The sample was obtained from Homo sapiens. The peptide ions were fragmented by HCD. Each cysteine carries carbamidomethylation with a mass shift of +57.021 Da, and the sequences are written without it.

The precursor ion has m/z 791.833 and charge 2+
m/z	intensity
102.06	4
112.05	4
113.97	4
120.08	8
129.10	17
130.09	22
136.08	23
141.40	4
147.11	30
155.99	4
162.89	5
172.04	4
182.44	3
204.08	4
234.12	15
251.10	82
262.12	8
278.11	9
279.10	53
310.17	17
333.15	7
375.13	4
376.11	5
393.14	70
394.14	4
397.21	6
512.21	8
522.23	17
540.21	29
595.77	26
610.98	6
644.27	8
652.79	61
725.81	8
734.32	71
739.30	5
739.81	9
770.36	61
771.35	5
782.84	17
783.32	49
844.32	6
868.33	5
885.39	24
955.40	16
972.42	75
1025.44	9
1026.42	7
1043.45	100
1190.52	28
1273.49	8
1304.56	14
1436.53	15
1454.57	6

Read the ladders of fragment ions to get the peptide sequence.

Neutral mass 1581.651 Da (precursor m/z 791.833, 2+).

With water plus a proton (19.018) as the starting point, the y ladder from the C-terminus reads:
y1 147.11: +128.09 = K
y2 310.17: +163.06 = Y
y3 397.21: +87.04 = S
y? 770.36: +373.15 = a gap, left open
y? 885.39: +115.03 = D
y? 972.42: +87.03 = S
y? 1043.45: +71.03 = A
y? 1190.52: +147.07 = F
y? 1304.56: +114.04 = N
Step from the last y ion to MH+: 278.10 = a gap that could be D + Y, or F + M

Take a proton (1.007) as the start and read the b series from the N-terminus:
b2 279.10: +278.09 = a gap that could be D + Y, or F + M, or M + M(+15.99)
b3 393.14: +114.04 = N
b4 540.21: +147.07 = F
b? 1273.49: +733.28 = a gap, left open
How far from the last b ion to MH+ minus water? 291.16 = a gap that could be K + Y

What the steps support is {278.09}NFASD{373.15}SYK; they leave the rest open.

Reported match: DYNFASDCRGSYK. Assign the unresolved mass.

Gap 278.09 -> DY (278.090)
Gap 373.15 -> C(+57.02)RG (373.153)
Total: 1581.652 Da calculated, 1581.651 Da from the precursor.

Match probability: 0.99
Peak assignments: F immonium (120.08), y1-18 (129.10), y1-17 (130.09), Y immonium (136.08), y1 (147.11), int NF-28 (234.12), a2 (251.10), int NF (262.12), int YN (278.11), b2 (279.10), y2 (310.17), int NFA (333.15), b3-18 (375.13), b3-17 (376.11), b3 (393.14), y3 (397.21), a4 (512.21), y9(2+) (522.23), b4 (540.21), y10(2+) (595.77), y11-17(2+) (644.27), y11(2+) (652.79), y12-17(2+) (725.81), y12(2+) (734.32), y6 (770.36), parent-17(2+) (783.32), y7 (885.39), y8-17 (955.40), y8 (972.42), y9-18 (1025.44), y9-17 (1026.42), y9 (1043.45), y10 (1190.52), b11 (1273.49), y11 (1304.56)